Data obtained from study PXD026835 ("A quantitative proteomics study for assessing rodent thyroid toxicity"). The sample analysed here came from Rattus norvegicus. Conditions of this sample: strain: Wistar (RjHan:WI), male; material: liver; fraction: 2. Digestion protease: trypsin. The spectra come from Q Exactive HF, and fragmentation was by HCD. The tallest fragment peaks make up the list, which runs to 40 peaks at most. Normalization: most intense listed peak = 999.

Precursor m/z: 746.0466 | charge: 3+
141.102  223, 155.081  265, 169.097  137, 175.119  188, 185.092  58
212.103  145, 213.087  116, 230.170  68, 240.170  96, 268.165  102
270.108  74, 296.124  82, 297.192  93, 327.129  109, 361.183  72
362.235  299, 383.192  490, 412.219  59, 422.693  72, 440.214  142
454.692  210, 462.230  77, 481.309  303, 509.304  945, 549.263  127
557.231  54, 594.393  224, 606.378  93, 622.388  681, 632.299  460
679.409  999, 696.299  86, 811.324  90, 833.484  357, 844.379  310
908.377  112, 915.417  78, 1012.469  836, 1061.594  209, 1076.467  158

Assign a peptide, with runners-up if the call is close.
[+304.2071]-GFIGPGIDVPAPDM[+15.9949]STGER, probability 99%

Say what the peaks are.
175.119 (y1) | 361.183 (y3) | 462.230 (y4) | 549.263 (y5) | 696.299 (y6) | 811.324 (y7) | 908.377 (y8) | 454.692 (y8²⁺) | 1076.467 (y10) | 362.235 (b1) | 509.304 (b2) | 622.388 (b3) | 679.409 (b4) | 833.484 (b6) | 1061.594 (b8) | 632.299 (y6-CH4SO) | 844.379 (y8-CH4SO) | 422.693 (y8-CH4SO²⁺) | 915.417 (y9-CH4SO) | 1012.469 (y10-CH4SO) | 481.309 (a2) | 594.393 (a3) | 141.102 (internal PA-CO) | 155.081 (internal GP) | 169.097 (internal PA) | 185.092 (internal PD-CO) | 212.103 (internal GPG) | 213.087 (internal PD) | 268.165 (internal IGP) | 383.192 (internal PGID)

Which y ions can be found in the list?
y1, y3, y4, y5, y6, y7, y8 and y10.

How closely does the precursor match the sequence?
The expected m/z is 746.0462, making the error +0.6 ppm.

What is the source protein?
Glutamate dehydrogenase 1, mitochondrial (Glud1, P10860), residues 213 to 231.